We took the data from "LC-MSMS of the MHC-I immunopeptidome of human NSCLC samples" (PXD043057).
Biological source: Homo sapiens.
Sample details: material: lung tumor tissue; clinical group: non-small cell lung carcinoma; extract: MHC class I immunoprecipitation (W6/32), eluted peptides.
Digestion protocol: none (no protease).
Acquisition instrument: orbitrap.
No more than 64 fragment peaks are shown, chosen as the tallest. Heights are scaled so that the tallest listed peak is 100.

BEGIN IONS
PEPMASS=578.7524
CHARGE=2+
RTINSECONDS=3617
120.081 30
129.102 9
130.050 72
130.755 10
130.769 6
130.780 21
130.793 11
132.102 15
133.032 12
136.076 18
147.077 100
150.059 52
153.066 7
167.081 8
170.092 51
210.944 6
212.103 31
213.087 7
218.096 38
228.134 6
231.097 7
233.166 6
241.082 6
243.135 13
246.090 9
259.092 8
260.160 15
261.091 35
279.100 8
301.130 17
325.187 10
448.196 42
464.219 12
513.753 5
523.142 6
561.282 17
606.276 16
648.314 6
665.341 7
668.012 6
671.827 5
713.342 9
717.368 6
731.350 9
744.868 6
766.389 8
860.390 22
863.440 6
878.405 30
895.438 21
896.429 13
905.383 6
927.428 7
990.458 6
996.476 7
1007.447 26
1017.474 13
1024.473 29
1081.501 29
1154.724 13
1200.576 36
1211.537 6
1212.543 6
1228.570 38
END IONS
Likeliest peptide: YHFISTEEM
How sure: secure
Mass error: -0.4 ppm | Protein match: 55 kDa erythrocyte membrane protein (MPP1, Q00013) | Position in protein: 331-339 | Measured neutral mass: 1155.490 Da
Annotation:
imm(F) 120.081
imm(Y) 136.076
y1 150.059
y2-H2O 261.091
y2 279.100
b2 301.130
b3 448.196
b4 561.282
b5 648.314
b6-H2O 731.350
b7-H2O 860.390
b7 878.405
b8 1007.447